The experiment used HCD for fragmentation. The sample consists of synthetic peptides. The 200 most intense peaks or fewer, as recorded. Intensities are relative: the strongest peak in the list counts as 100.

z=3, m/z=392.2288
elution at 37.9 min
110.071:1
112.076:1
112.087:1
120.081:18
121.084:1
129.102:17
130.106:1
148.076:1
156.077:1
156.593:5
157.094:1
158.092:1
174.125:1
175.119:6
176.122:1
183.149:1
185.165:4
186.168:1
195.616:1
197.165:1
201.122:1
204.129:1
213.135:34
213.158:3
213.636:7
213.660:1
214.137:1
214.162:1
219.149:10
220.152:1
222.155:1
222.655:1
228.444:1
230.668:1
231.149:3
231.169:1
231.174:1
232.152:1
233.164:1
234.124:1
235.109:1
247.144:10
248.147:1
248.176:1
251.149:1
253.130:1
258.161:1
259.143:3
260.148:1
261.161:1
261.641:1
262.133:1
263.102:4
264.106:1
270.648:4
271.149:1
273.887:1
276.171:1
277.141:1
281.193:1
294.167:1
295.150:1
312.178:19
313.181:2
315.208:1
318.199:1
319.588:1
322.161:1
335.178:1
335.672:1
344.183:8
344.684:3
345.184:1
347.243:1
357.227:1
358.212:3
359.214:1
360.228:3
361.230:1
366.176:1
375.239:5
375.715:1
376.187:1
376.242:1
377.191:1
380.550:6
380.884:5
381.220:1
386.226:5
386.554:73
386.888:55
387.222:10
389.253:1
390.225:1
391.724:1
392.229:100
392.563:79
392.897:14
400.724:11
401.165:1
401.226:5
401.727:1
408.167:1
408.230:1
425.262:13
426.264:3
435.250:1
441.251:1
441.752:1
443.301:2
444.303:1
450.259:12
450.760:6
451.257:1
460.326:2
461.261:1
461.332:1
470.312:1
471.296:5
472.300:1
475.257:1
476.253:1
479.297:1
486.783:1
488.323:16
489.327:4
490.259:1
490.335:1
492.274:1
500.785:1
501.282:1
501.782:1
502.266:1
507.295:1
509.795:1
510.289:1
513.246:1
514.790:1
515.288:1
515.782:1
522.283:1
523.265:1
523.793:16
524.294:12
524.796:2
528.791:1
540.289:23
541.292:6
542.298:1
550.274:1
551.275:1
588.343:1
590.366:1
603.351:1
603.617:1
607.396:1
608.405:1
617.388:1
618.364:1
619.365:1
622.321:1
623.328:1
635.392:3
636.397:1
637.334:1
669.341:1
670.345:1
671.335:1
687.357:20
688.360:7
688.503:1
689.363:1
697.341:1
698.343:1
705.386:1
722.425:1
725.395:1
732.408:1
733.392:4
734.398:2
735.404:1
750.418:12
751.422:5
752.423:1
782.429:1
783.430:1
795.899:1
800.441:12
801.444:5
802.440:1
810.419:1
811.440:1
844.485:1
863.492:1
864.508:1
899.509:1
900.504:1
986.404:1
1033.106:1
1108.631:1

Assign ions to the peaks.
110.071: immonium H, 112.087: immonium R-NH3, 120.081: immonium F, 121.084: immonium F isotope, 156.593: y2++, 157.094: y2++ isotope, 158.092: y1-NH3, 175.119: y1, 176.122: y1 isotope, 185.165: internal VI-CO, 186.168: internal VI-CO isotope, 213.135: y3++, 213.158: internal VI, 213.636: y3++ isotope, 214.137: y3++ 2nd isotope, 219.149: internal FV-CO, 220.152: internal FV-CO isotope, 233.164: internal IF-CO, 235.109: internal FD-CO, 247.144: internal FV, 248.147: internal FV isotope, 248.176: a2, 251.149: internal LH, 258.161: b2-H2O, 259.143: b2-NH3, 260.148: b2-NH3 isotope, 261.161: internal IF, 261.641: y4-H2O++, 262.133: y4-NH3++, 263.102: internal FD, 264.106: internal FD isotope, 270.648: y4++, 271.149: y4++ isotope, 276.171: b2, 294.167: y2-H2O, 295.150: y2-NH3, 312.178: y2, 313.181: y2 isotope, 318.199: b5++, 335.178: y5-H2O++, 335.672: y5-NH3++, 344.183: y5++, 344.684: y5++ isotope, 345.184: y5++ 2nd isotope, 347.243: a3, 357.227: b3-H2O, 358.212: b3-NH3, 359.214: b3-NH3 isotope, 360.228: internal FVI, 361.230: internal FVI isotope, 366.176: internal DLH, 375.239: b3, 375.715: b6++, 376.187: internal IFD, 376.242: b3 isotope, 377.191: internal IFD isotope, 386.226: p-H2O+++, 386.554: p-NH3+++, 386.888: p-NH3+++ isotope, 387.222: p-NH3+++ 2nd isotope, 392.229: p+++, 392.563: p+++ isotope, 392.897: p+++ 2nd isotope, 400.724: y6++, 401.226: y6++ isotope, 401.727: y6++ 2nd isotope, 425.262: y3, 426.264: y3 isotope, 441.251: y7-H2O++, 441.752: y7-H2O++ isotope, 450.259: y7++, 450.760: y7++ isotope, 460.326: a4, 461.332: a4 isotope, 470.312: b4-H2O, 471.296: b4-NH3, 472.300: b4-NH3 isotope, 475.257: internal VIFD, 488.323: b4, 489.327: b4 isotope, 492.274: b8-NH3++, 500.785: b8++, 501.282: b8++ isotope, 501.782: b8++ 2nd isotope, 507.295: internal FVIF, 513.246: internal FDLH, 514.790: y8-H2O++, 515.288: y8-H2O++ isotope, 522.283: y4-H2O, 523.265: y4-NH3, 523.793: y8++, 524.294: y8++ isotope, 524.796: y8++ 2nd isotope, 540.289: y4, 541.292: y4 isotope, 542.298: y4 2nd isotope, 607.396: a5, 608.405: a5 isotope, 618.364: b5-NH3, 619.365: b5-NH3 isotope, 635.392: b5, 636.397: b5 isotope, 669.341: y5-H2O, 670.345: y5-H2O isotope, 687.357: y5, 688.360: y5 isotope, 689.363: y5 2nd isotope, 722.425: a6, 732.408: b6-H2O, 733.392: b6-NH3, 734.398: b6-NH3 isotope, 735.404: b6-NH3 2nd isotope, 750.418: b6, 751.422: b6 isotope, 752.423: b6 2nd isotope, 782.429: y6-H2O, 783.430: y6-H2O isotope, 800.441: y6, 801.444: y6 isotope, 802.440: y6 2nd isotope, 899.509: y7

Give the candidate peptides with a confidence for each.
1. KFVIFDLHR (prob. 99%)

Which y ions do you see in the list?
y1, y2, y3, y4, y5, y6, y7 and y8.